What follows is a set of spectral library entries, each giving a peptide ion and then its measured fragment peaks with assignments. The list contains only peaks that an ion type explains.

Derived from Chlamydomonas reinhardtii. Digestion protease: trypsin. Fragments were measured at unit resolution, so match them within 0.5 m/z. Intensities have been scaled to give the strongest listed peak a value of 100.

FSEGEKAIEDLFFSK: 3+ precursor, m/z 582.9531
207.09[6%] [a2+];235.12[7%] [b2+];346.13[3%] [b3-H2O+]
381.22[5%] [y3+];496.33[3%] [b9++];499.85[2%] [y8++]
528.33[10%] [y4+];529.35[3%] [y4+ isotope];550.27[2%] [b5+]
553.81[5%] [b10++];610.34[3%] [b11++];641.44[5%] [y5+]
692.38[21%] [y12++];748.20[15%] [y13-H2O++ or b13-H2O++];757.06[100%] [y13++]
800.64[36%] [y14++];862.51[3%] [b8+];885.51[10%] [y7+]
886.44[4%] [y7+ isotope];1106.55[2%] [b10+]
Confidence: 99%